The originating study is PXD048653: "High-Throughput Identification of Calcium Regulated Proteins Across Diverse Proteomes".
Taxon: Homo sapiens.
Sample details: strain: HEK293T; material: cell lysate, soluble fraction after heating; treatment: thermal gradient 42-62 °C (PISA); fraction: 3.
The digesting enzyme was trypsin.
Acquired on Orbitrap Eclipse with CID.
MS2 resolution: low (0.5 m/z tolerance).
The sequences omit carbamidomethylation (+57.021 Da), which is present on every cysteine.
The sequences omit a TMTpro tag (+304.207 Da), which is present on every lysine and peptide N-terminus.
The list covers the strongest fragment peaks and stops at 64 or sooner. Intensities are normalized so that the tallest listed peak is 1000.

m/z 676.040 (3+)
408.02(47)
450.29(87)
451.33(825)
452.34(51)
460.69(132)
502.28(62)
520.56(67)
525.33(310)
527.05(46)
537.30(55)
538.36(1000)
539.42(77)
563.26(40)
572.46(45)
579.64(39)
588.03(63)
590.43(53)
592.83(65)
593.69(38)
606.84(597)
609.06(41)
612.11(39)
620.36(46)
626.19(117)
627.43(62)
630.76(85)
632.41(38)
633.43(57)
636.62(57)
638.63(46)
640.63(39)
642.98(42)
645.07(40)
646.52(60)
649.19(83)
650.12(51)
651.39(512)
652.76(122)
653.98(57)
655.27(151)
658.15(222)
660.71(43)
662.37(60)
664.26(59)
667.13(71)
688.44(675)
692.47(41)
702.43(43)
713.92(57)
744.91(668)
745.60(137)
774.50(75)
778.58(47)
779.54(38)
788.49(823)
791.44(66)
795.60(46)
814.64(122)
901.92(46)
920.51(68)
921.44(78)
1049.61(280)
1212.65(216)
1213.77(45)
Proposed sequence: MLLEEEYYLSK (0.99)
Modifications: only the fixed ones
Explained intensity: 70%
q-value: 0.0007
Protein: Deubiquitinase MYSM1 (MYSM1, Q5VVJ2)
Measured neutral mass: 2025.098 Da
Marked peaks:
408.02(47) = ?
450.29(87) = ?
451.33(825) = y1
452.34(51) = y1 13C
460.69(132) = b5++
502.28(62) = ?
520.56(67) = ?
525.33(310) = b6++
527.05(46) = ?
537.30(55) = ?
538.36(1000) = y2
539.42(77) = y2 13C
563.26(40) = ?
572.46(45) = ?
579.64(39) = ?
588.03(63) = ?
590.43(53) = ?
592.83(65) = ?
593.69(38) = ?
606.84(597) = b7++
609.06(41) = ?
612.11(39) = ?
620.36(46) = ?
626.19(117) = ?
627.43(62) = ?
630.76(85) = ?
632.41(38) = ?
633.43(57) = y3-H2O
636.62(57) = ?
638.63(46) = ?
640.63(39) = ?
642.98(42) = ?
645.07(40) = ?
646.52(60) = ?
649.19(83) = ?
650.12(51) = ?
651.39(512) = y3
652.76(122) = ?
653.98(57) = ?
655.27(151) = ?
658.15(222) = ?
660.71(43) = ?
662.37(60) = b3
664.26(59) = ?
667.13(71) = ?
688.44(675) = b8++
692.47(41) = ?
702.43(43) = ?
713.92(57) = ?
744.91(668) = b9++
745.60(137) = ?
774.50(75) = ?
778.58(47) = ?
779.54(38) = ?
788.49(823) = b10++
791.44(66) = b4
795.60(46) = ?
814.64(122) = y4
901.92(46) = ?
920.51(68) = b5
921.44(78) = ?
1049.61(280) = b6
1212.65(216) = b7
1213.77(45) = b7 13C